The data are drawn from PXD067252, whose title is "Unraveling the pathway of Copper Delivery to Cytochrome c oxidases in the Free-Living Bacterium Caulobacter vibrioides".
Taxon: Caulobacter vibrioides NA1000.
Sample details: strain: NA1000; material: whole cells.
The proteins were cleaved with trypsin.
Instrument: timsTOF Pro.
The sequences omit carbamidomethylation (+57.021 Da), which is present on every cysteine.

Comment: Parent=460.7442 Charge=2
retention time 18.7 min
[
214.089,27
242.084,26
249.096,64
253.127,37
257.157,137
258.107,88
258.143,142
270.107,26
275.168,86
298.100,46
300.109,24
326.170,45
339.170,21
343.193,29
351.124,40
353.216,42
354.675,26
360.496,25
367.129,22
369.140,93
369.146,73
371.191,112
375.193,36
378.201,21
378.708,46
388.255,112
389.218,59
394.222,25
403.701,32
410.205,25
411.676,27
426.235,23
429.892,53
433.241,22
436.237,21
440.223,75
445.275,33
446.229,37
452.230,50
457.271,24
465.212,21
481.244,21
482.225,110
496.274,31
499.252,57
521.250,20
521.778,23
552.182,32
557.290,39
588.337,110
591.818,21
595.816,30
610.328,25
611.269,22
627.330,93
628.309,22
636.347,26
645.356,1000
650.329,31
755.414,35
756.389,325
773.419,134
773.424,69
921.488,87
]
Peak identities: 275.168 -> y(2)+; 388.255 -> y(3)+; 588.337 -> y(5)+; 645.356 -> y(6)+; 773.419 -> y(7)+; 258.143 -> y(2)-NH3+; 755.414 -> y(7)-H2O+; 756.389 -> y(7)-NH3+; 378.201 -> y(7)-H2O++; 628.309 -> b(6)-H2O+; 452.230 -> precursor-NH3++; 258.107 -> GEA internal; 371.191 -> GEAL internal
Suggested sequence: FQGEALQK, 0.99
Chemical formula: C41H65N11O13
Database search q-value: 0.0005
Organism: Caulobacter vibrioides
Measured neutral mass: 919.474 Da
Residues whose order the peaks leave open: E4-A5, Q7-K8